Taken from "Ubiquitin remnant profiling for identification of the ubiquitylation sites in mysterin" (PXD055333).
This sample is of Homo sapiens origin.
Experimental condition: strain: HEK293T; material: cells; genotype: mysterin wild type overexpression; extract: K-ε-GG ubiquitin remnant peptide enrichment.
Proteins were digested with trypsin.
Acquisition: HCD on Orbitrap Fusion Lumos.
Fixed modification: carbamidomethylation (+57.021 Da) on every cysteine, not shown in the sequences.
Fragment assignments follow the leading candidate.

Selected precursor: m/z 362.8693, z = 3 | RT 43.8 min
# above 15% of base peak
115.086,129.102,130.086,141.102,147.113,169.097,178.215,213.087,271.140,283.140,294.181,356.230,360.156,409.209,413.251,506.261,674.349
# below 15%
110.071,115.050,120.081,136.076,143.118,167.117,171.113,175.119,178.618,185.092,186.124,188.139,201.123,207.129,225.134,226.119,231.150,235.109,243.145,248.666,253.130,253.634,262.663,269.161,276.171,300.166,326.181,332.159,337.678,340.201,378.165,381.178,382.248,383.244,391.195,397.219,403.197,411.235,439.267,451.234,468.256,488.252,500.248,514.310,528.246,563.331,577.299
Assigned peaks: 147.113 y1, 294.181 y2, 409.209 y3, 506.261 y4, 253.634 y4^2+, 577.299 y5, 674.349 y6, 337.678 y6^2+, 171.113 b2, 413.251 b3, 207.129 b3^2+, 397.219 b7^2+, 129.102 y1-18, 130.086 y1-17, 276.171 y2-18, 391.195 y3-18, 488.252 y4-18, 563.331 b5-18, 143.118 a2, 141.102 internal PA-28, 169.097 internal PA, 185.092 internal PD-28, 213.087 internal PD, 300.166 internal GK[GG], 340.201 internal K[GG]P, 360.156 internal PDF, 381.178 internal PAPD, 411.235 internal K[GG]PA, 468.256 internal GK[GG]PA, 528.246 internal PAPDF, 120.081 F immonium
Best match: IGK[GG]PAPDFK (almost certain, 99%)
Modifications: a diglycine remnant of ubiquitin on K3; Calculated mass: 1085.5869 Da; Precursor mass error: -0.8 ppm; Intensity explained: 72%; Bond coverage: 7 of 8; Species: Homo sapiens; Measured neutral mass: 1085.586 Da; Stretches of unproven order: I1-G2